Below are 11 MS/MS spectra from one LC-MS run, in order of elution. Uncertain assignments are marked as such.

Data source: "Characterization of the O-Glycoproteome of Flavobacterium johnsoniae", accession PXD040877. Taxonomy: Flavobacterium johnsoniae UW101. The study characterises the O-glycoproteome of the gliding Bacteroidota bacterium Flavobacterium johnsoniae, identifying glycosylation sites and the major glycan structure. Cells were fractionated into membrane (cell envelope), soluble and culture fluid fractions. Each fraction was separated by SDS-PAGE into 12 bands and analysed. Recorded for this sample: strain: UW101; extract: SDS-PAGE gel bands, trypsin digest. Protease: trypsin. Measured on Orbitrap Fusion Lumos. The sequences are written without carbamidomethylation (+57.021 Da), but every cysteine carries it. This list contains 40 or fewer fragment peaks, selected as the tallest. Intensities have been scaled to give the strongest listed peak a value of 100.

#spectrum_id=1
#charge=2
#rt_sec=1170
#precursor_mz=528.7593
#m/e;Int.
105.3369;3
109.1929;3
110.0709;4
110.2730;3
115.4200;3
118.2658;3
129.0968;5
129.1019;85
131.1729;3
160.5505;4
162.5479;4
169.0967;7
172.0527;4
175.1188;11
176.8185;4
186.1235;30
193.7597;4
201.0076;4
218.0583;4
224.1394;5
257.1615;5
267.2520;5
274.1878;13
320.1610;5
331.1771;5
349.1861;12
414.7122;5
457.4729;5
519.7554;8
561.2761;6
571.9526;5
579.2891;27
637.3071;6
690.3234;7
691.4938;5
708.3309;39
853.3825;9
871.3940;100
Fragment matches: -
Sequence: no confident match

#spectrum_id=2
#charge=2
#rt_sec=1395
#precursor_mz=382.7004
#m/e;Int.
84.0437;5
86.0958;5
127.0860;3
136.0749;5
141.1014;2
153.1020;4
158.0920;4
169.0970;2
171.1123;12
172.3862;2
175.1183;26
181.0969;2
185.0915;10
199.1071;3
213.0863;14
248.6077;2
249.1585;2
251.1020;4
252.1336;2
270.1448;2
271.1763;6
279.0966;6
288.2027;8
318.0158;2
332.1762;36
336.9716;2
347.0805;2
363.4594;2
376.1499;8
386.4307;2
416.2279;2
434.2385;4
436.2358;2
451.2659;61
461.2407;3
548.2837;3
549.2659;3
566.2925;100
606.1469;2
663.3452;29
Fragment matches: -
Sequence: no confident match

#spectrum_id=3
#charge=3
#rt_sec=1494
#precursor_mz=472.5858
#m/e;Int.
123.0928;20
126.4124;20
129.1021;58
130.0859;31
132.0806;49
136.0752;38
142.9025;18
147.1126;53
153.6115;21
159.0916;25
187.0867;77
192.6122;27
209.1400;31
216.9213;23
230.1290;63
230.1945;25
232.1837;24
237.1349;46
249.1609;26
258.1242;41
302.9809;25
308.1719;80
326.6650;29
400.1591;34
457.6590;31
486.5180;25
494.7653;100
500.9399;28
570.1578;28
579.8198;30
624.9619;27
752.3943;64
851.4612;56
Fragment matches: 147.1126 -> y1; 752.3943 -> y6; 851.4612 -> y7; 494.7653 -> y8 2+; 579.8198 -> y10 2+; 258.1242 -> b2; 129.1021 -> y1-H2O; 130.0859 -> y1-NH3; 230.1290 -> a2; 308.1719 -> int. AVH; 159.0916 -> immonium W
Sequence: AWAVHVTKDNFK
Probability: 90%
Explained intensity: 47%
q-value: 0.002
Order not fixed by the main ion series: A1-W2, A3-V4, T7-F11

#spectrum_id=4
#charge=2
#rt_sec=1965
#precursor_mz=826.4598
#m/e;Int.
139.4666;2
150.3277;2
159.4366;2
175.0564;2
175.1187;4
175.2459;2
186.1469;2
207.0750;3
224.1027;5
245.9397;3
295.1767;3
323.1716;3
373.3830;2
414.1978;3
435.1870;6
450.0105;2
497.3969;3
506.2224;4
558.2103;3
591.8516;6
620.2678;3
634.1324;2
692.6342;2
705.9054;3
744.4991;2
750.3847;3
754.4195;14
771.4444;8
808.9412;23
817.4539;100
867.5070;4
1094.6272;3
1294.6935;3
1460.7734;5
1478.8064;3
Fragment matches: -
Sequence: not identified

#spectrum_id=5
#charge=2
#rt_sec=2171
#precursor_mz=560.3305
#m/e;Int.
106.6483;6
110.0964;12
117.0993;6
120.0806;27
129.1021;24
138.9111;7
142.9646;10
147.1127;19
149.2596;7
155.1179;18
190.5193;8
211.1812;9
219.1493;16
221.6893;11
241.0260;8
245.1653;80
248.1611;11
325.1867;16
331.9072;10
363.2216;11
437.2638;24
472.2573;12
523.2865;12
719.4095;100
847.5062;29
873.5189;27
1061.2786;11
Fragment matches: -
Sequence: unidentified

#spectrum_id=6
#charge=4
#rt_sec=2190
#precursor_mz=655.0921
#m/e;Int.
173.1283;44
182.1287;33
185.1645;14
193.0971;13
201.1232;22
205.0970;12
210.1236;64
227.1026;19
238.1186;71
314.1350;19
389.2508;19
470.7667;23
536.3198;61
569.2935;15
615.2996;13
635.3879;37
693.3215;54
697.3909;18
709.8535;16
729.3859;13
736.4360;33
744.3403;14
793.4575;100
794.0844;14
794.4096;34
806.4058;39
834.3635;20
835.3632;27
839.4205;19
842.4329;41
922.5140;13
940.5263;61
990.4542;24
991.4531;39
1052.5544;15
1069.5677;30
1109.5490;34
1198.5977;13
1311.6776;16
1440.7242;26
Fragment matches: -
Sequence: none found

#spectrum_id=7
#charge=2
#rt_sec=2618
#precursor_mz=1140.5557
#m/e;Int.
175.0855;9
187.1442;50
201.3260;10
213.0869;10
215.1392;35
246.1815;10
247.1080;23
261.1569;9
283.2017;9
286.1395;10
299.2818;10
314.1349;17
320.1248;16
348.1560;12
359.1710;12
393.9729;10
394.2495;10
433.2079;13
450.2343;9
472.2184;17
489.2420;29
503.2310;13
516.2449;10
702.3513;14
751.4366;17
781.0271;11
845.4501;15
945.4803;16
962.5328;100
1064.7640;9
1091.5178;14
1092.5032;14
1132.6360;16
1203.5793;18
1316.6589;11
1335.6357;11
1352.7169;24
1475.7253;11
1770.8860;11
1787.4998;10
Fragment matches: -
Sequence: not identified

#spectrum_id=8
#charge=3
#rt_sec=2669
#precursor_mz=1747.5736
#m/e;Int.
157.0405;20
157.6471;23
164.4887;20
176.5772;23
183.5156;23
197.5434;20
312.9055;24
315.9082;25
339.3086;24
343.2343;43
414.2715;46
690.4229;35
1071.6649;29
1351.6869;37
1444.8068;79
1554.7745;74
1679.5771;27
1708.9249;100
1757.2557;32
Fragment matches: -
Sequence: no peptide assigned

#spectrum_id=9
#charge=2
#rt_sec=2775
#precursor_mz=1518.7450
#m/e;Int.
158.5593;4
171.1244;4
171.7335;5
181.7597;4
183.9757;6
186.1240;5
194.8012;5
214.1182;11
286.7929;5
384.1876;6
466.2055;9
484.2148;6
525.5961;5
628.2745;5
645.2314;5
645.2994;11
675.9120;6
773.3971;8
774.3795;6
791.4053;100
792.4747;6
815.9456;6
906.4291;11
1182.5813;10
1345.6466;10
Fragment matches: 791.4053 -> y7; 906.4291 -> y8; 1182.5813 -> y10; 1345.6466 -> y11; 214.1182 -> b2; 774.3795 -> y7-NH3; 484.2148 -> b5-H2O; 186.1240 -> a2; 645.2994 -> int. PGNYNV
Sequence: NVNSSITIFTTNTANIYYLDPGNYNVK
Probability: 60%

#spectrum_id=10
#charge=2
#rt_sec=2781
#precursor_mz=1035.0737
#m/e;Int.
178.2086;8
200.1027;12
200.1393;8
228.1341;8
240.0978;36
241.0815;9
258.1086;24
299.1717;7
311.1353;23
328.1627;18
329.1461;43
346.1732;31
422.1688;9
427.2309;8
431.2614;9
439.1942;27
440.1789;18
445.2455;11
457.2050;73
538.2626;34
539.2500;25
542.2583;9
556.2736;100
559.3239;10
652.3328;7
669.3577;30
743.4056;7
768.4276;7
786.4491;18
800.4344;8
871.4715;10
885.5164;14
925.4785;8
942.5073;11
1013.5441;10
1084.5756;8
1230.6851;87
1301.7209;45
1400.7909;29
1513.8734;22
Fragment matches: 1400.7909 -> y12; 1513.8734 -> y13; 228.1341 -> b2; 299.1717 -> b3; 427.2309 -> b4; 556.2736 -> b5; 669.3577 -> b6; 538.2626 -> b5-H2O; 539.2500 -> b5-NH3; 652.3328 -> b6-NH3; 200.1393 -> a2; 311.1353 -> int. AQE-H2O; 329.1461 -> int. AQE
Sequence: NIAQELCVKANLVELNLK
Probability: 45%

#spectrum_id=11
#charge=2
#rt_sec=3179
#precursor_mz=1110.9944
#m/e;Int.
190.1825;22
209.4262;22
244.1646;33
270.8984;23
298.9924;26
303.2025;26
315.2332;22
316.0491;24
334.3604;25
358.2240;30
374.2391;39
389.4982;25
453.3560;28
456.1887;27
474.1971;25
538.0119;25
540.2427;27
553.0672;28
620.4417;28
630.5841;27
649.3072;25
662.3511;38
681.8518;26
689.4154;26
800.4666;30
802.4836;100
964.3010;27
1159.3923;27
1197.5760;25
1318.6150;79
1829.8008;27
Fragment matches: -
Sequence: unassigned